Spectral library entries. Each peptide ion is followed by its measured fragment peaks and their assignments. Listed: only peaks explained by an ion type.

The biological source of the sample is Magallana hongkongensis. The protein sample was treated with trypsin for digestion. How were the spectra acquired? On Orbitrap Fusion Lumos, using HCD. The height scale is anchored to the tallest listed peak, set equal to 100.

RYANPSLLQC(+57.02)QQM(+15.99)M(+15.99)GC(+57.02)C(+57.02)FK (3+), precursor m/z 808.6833
289.0963 12 int QC(+57.02)
294.1813 9 y2
336.1652 26 b6-H2O++
345.1718 12 b6++
392.7084 14 b7-H2O++
401.7130 10 b7++
417.1516 8 int QC(+57.02)Q
454.2109 19 y3
505.2508 32 b4
671.2645 26 y5
671.3252 19 b6-H2O
689.3362 25 b6
754.3000 12 y6-CH4SO
774.4260 31 a7
802.4199 100 b7
818.2978 19 y6
887.5070 20 a8
901.3349 12 y7-CH4SO
915.5035 61 b8
965.3304 19 y7
1015.5652 12 a9
1043.5602 37 b9
1093.3878 19 y8
1317.4803 20 y10-CH4SO
1381.4865 12 y10
1445.5355 12 y11-CH4SO
Confidence: 0.99